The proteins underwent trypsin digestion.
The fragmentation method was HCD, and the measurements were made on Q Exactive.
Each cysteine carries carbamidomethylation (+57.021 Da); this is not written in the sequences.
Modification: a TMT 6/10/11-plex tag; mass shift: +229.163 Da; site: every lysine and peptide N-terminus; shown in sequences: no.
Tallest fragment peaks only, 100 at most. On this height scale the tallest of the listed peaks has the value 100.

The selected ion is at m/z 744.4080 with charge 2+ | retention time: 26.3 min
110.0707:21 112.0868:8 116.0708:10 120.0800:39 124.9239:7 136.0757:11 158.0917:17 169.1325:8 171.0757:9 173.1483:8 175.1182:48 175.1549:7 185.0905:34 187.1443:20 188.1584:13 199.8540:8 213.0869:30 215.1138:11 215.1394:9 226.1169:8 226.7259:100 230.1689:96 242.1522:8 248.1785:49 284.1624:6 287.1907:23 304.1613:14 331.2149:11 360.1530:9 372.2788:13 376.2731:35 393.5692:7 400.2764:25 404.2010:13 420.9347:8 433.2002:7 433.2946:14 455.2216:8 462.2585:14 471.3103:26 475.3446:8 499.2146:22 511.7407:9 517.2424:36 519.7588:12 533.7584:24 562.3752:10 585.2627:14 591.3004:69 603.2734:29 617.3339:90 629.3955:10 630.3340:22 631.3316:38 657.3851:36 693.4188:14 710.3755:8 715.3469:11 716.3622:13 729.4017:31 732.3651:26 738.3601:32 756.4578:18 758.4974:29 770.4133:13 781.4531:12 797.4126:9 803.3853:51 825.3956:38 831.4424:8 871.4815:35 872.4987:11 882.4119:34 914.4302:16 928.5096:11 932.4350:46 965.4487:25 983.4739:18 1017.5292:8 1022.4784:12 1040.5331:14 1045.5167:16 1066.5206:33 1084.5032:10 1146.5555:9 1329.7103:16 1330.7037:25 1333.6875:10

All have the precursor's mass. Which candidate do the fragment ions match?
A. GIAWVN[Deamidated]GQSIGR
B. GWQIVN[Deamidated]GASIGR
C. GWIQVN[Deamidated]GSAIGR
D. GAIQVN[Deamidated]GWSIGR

A; GIAWVN[Deamidated]GQSIGR.

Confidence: 0.99
Fragment assignments:
y1: 175.1182
y6: 617.3339
y7: 732.3651
y8: 831.4424
y9: 1017.5292
b1: 287.1907
b2: 400.2764
b3: 471.3103
b4: 657.3851
b5: 756.4578
b6: 871.4815
b7: 928.5096
y1-17: 158.0917
y2-17: 215.1138
y7-17: 715.3469
a2: 372.2788
a4: 629.3955
Imm-R-17: 112.0868
intact tag: 230.1689
b6 isotope: 872.4987